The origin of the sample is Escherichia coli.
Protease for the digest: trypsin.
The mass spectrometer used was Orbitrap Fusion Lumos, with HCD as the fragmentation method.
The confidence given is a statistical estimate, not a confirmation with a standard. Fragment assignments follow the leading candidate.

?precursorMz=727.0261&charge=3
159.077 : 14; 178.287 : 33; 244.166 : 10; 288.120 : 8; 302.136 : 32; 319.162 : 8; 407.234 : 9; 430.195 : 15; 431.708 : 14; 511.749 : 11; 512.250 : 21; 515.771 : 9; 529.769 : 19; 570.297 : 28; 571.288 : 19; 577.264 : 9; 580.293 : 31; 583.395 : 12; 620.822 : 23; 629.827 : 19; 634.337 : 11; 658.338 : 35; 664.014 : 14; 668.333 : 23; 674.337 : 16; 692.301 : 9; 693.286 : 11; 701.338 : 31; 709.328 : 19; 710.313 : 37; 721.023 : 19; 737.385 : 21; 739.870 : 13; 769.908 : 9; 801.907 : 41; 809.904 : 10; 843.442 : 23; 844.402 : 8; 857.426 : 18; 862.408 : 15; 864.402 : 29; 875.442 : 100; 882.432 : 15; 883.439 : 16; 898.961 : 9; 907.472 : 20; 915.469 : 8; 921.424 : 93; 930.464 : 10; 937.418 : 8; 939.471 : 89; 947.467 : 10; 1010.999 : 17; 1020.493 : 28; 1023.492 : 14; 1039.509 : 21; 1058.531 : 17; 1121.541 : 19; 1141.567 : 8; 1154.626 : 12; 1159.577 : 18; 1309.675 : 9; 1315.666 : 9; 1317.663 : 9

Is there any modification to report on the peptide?
Yes, as follows: methylation on E3 and oxidation on M16.

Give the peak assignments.
y3 at 407.234, y4 at 570.297, y5 at 701.338, y6 at 864.402, y7 at 921.424, y8 at 1020.493, y9 at 1121.541, y11 at 1317.663, y12(2+) at 737.385, y13(2+) at 801.907, y14(2+) at 875.442, y15(2+) at 939.471, y16(2+) at 1010.999, y16(3+) at 674.337, y17(2+) at 1039.509, b2 at 159.077, b3 at 302.136, b4 at 430.195, b5 at 577.264, b7 at 862.408, b7(2+) at 431.708, b9 at 1058.531, b9(2+) at 529.769, b10 at 1159.577, b10(2+) at 580.293, b11(2+) at 629.827, b12 at 1315.666, b12(2+) at 658.338, b13(2+) at 739.870, y7-CH4SO at 857.426, y13-CH4SO(2+) at 769.908, y14-CH4SO(2+) at 843.442, y15-CH4SO(2+) at 907.472, y15-H2O(2+) at 930.464, b7-H2O at 844.402, b10-H2O at 1141.567, b10-H2O(2+) at 571.288, b11-H2O(2+) at 620.822, prec-H2O(3+) at 721.023

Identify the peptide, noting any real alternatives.
TGE[Methyl]QFERPVTVGYMYM[Oxidation]LK - 0.90